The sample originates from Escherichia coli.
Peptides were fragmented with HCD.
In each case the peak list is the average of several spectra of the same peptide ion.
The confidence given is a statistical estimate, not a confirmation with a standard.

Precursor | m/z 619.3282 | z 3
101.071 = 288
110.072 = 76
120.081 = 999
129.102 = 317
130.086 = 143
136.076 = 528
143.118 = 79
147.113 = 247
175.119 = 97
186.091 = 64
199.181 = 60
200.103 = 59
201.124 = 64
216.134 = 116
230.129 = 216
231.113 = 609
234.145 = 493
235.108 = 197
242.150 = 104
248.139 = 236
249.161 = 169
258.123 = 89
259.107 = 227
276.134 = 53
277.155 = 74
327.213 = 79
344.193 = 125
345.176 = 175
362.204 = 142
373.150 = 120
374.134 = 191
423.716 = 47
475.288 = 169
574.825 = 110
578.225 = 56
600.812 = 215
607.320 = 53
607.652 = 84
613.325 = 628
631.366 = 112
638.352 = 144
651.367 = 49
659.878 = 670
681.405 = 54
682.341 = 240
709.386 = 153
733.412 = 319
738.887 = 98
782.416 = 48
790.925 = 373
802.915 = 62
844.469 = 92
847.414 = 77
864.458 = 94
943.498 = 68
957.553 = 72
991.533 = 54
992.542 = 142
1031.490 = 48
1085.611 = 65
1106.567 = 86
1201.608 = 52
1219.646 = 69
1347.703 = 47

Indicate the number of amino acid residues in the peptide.
The peptide is 16 residues long.

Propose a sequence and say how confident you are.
{"QFDFGLRPSVAYLQSK": "99%"}

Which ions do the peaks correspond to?
a1 101.071 | Imm-F 120.081 | y1-H2O 129.102 | y1-NH3 130.086 | Imm-Y 136.076 | y1 147.113 | y2-H2O 216.134 | y2 234.145 | internal AY 235.108 | internal LQ 242.150 | a2 248.139 | internal YL-CO 249.161 | b2-H2O 258.123 | b2-NH3 259.107 | b2 276.134 | internal YL 277.155 | internal GLR 327.213 | y3-H2O 344.193 | y3-NH3 345.176 | y3 362.204 | b3-H2O 373.150 | b3-NH3 374.134 | b7-H2O^2 423.716 | y4 475.288 | y10^2 574.825 | b5-NH3 578.225 | b11-H2O^2 600.812 | precursor-H2O^3 613.325 | y11^2 631.366 | y5 638.352 | y12-NH3^2 651.367 | y12^2 659.878 | b12-H2O^2 682.341 | y6 709.386 | y13^2 733.412 | b13-H2O^2 738.887 | y14-NH3^2 782.416 | y14^2 790.925 | b14-H2O^2 802.915 | b7-NH3 847.414 | y9 992.542 | b9-NH3 1031.490 | b11-NH3 1201.608

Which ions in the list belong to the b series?
b2.

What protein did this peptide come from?
Putative outer membrane porin protein NmpC (nmpC, P21420), residues 286 to 301.

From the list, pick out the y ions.
y1, y2, y3, y4, y5, y6, y9, y10, y11, y12, y13 and y14.

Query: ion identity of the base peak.
The peak at m/z 120.081 is the ion Imm-F, which here means the immonium ion of phenylalanine.